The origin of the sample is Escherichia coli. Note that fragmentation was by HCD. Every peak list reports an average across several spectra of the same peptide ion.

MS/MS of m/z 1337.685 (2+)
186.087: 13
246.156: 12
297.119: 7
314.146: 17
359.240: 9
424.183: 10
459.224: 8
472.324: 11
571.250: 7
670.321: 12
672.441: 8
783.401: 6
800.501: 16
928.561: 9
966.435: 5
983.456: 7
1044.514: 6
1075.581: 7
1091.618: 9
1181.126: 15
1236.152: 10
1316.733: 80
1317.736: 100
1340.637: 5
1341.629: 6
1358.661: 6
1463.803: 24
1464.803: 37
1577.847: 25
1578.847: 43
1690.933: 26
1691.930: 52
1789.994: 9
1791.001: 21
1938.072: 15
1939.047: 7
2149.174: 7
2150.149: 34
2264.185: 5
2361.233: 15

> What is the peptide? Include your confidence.
GQQPNPDFVLN[Deamidated]FPQYQGASILLAR
Certainty: confident, 99%

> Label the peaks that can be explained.
  246.156 y2
  359.240 y3
  472.324 y4
  672.441 y6
  800.501 y8
  928.561 y9
  1091.618 y10
  1316.733 y12
  1463.803 y13
  1578.847 y14
  1691.930 y15
  1791.001 y16
  1938.072 y17
  2150.149 y19
  1075.581 y19++
  2264.185 y20
  2361.233 y21
  1181.126 y21++
  186.087 b2
  314.146 b3
  983.456 b9
  1358.661 b12
  1236.152 y22-H2O++
  297.119 b3-NH3
  966.435 b9-NH3
  1340.637 b12-H2O
  1341.629 b12-NH3
  424.183 internal-PNPD
  459.224 internal-PDFV
  571.250 internal-PNPDF
  670.321 internal-PNPDFV
  1317.736 y12 isotope
  1464.803 y13 isotope
  1939.047 y17 isotope